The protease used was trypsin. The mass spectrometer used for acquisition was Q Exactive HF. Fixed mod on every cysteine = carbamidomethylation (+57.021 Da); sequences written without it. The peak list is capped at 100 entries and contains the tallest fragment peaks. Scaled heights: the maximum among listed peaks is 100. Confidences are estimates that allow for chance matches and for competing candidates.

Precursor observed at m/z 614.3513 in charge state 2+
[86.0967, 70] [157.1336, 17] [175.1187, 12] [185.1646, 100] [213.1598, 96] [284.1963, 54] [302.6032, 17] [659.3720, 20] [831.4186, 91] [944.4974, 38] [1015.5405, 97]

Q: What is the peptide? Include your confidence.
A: VLAIGDLLEER 99%

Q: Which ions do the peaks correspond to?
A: a2 (185.16), y9 (1015.54), b2 (213.16), y7 (831.42), immonium L/I (86.10), b3 (284.20), y8 (944.50), y5 (659.37), y1 (175.12)

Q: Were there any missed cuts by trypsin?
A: None present.

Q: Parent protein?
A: Gfo/Idh/MocA family oxidoreductase (F6W70_04405, A0AAD3ZZN3, Microbacterium maritypicum), residues 34 to 44 (other genes whose proteins hold it: 1).

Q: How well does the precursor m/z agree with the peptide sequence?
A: The calculated m/z comes out at 614.3508, for an error of +0.8 ppm.

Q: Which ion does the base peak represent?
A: Peak m/z 185.1646 -> a2: the first 2 residues (VL), charge 1+, minus CO.